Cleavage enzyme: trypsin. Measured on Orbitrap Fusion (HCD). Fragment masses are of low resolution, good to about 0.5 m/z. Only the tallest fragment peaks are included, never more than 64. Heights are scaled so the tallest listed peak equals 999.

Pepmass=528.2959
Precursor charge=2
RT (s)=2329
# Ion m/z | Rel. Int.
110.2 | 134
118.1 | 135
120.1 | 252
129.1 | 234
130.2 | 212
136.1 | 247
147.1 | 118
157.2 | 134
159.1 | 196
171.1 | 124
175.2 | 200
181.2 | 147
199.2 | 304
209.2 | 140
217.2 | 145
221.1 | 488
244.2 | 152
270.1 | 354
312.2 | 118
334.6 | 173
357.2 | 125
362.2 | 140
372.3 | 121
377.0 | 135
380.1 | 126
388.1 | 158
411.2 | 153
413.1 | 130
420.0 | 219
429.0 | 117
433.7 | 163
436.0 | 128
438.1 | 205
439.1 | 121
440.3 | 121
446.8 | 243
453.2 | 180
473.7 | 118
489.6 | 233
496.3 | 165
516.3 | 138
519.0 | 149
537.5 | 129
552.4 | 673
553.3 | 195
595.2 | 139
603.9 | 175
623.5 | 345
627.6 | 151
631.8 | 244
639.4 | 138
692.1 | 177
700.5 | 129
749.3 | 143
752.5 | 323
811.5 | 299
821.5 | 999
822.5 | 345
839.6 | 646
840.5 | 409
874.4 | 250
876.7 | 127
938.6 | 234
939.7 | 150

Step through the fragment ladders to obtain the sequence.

Since the precursor at m/z 528.2959 has charge 2+, its neutral mass is 1054.577 Da.

Take a proton (1.007) as the start and read the b series from the N-terminus:
b(n) 453.2: +452.2 = a gap of unknown composition
b(n) 552.4: +99.2 = V
b(n) 623.5: +71.1 = A
b(n) 752.5: +129.0 = E
b(n) 839.6: +87.1 = S
b(n) 938.6: +99.0 = V
(MH+ - H2O) less the final b ion: 99.0 = V

These singly charged ions give only part of the sequence: <452.2>VAESVV.

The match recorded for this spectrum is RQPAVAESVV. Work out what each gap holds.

Gap 452.2 -> RQPA (452.250)
The peptide's calculated mass is 1054.577 Da.

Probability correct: 0.99
Peak annotations: 821.5: b(8)-H2O; 552.4: b(5); 839.6: b(8); 840.5: b(8) 13C; 623.5: b(6); 822.5: b(8)-H2O 13C; 752.5: b(7); 199.2: y(2)-H2O; 129.1: a(1); 938.6: b(9); 553.3: b(5) 13C; 453.2: b(4); 939.7: b(9) 13C; 217.2: y(2); 118.1: y(1)